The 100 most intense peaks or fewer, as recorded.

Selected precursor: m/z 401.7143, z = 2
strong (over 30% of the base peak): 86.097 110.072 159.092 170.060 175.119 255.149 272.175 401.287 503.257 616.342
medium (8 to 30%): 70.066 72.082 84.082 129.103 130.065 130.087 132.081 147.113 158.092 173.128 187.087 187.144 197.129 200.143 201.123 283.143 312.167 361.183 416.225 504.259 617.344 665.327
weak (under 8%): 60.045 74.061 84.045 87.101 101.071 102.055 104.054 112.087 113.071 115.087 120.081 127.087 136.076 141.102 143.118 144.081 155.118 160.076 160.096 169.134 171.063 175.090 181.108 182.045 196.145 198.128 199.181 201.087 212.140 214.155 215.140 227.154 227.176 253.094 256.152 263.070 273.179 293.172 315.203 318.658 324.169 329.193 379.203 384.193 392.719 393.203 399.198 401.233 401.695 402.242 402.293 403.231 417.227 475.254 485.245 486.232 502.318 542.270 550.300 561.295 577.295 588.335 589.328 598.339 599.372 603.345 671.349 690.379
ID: WLSSGPR
Probability correct: 0.99
Lower-ranked matches: none close
PTMs: none; Elemental formula: C36H55N11O10; Precursor mass error: +0.9 ppm; Intensity explained: 52%; Bond coverage: 6 of 6; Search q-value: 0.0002; Protein's organism: Myxococcus xanthus; Measured neutral mass: 801.414 Da
Fragment ions: 60.045 (imm S), 70.066 (imm P), 86.097 (imm L/I), 87.101 (imm L/I isotope), 112.087 (imm R-NH3), 158.092 (y1-NH3), 159.092 (imm W), 160.096 (imm W isotope), 173.128 (internal-LS-CO), 175.119 (y1), 201.123 (internal-LS), 255.149 (y2-NH3), 256.152 (y2-NH3 isotope), 272.175 (y2), 273.179 (y2 isotope), 312.167 (y3-NH3), 329.193 (y3), 393.203 (prec-NH3^2+), 399.198 (y4-NH3), 416.225 (y4), 417.227 (y4 isotope), 485.245 (y5-H2O), 486.232 (y5-NH3), 503.257 (y5), 504.259 (y5 isotope), 616.342 (y6), 617.344 (y6 isotope)

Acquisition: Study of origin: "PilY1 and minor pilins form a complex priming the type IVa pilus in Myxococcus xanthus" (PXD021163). Sample organism: Myxococcus xanthus DK 1622. Enzyme: trypsin. MS used: Q Exactive.